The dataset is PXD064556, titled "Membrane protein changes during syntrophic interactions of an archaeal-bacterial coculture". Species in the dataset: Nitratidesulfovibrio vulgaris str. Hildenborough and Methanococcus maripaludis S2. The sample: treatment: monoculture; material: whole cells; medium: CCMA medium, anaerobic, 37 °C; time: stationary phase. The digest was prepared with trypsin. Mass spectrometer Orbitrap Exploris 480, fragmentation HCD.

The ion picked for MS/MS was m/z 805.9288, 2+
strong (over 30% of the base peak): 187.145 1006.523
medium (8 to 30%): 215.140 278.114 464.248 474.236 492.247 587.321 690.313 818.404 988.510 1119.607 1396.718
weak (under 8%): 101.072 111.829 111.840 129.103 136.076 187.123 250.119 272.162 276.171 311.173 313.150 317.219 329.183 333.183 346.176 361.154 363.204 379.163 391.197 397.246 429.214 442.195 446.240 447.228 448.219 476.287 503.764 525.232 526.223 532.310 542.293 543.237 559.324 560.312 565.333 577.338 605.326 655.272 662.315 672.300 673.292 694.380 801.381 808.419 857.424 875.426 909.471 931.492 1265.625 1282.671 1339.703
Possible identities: {"TLGGYIPTNETFKGL": 0.99}
Mods: none
Chemical formula: C74H115N17O23
Mass error: +4.9 ppm
Cleavages seen: 10 of 14
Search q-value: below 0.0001
Protein match: Methyl-coenzyme M reductase subunit gamma (mcrG, Q6LWZ6)
Protein positions: 246-260
Species: Methanococcus maripaludis
Neutral mass: 1609.843 Da
Matched peaks: {"imm. Y": 136.076, "a2+": 187.145, "b2+": 215.140, "b3+": 272.162, "int FK": 276.171, "int GGY": 278.114, "b4-H2O+": 311.173, "int PTN": 313.150, "y3+": 317.219, "b4+": 329.183, "int LGGY": 391.197, "int PTNE": 442.195, "a5+": 464.248, "b5-H2O+": 474.236, "b5+": 492.247, "y9++": 503.764, "y10++": 560.312, "y5+": 565.333, "a6+": 577.338, "b6-H2O+": 587.321, "b6+": 605.326, "int PTNETF": 690.313, "y6+": 694.380, "y7+": 808.419, "y8+": 909.471, "y9-H2O+": 988.510, "y9+": 1006.523, "y10+": 1119.607, "y11+": 1282.671, "y12+": 1339.703, "y13+": 1396.718}